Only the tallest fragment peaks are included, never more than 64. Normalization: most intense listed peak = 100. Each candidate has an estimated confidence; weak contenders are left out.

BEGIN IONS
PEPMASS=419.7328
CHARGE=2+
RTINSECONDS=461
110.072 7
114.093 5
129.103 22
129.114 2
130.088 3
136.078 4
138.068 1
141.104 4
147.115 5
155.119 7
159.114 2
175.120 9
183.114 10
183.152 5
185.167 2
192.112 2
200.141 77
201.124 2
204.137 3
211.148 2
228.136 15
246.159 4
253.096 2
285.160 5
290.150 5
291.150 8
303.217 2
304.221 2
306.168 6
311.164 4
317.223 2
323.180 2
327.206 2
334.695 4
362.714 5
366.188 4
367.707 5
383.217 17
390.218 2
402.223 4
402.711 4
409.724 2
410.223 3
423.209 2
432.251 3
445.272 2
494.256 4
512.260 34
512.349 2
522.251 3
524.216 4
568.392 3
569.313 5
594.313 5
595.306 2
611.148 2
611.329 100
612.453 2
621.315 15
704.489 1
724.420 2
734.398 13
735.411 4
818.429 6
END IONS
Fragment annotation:
175.120	y1
246.159	y2
383.217	y3
512.260	y4
611.329	y5
306.168	y5 2+
724.420	y6
362.714	y6 2+
228.136	b2
327.206	b3
366.188	y3-NH3
494.256	y4-H2O
594.313	y5-NH3
200.141	a2
110.072	H immonium
129.114	R immonium
Top candidate: NIVEHAR - 99%
Theoretical neutral mass: 837.4457 Da | Bonds covered: 6 of 6 | Measured neutral mass: 837.451 Da | Cleavage: one end was not made by the enzyme | Order taken from the database: none

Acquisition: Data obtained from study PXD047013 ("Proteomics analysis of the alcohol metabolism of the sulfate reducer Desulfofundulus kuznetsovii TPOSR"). Biological source: Desulfofundulus sp. TPOSR. The sample: strain: TPOSR (DSM 110707); genome: GCF_011393055.1; material: cells; treatment: methanol (20 mM) as electron donor; time: mid-exponential phase. The digest was prepared with trypsin. The peptide ions were fragmented by HCD; the mass spectrometer was Orbitrap Exploris 480.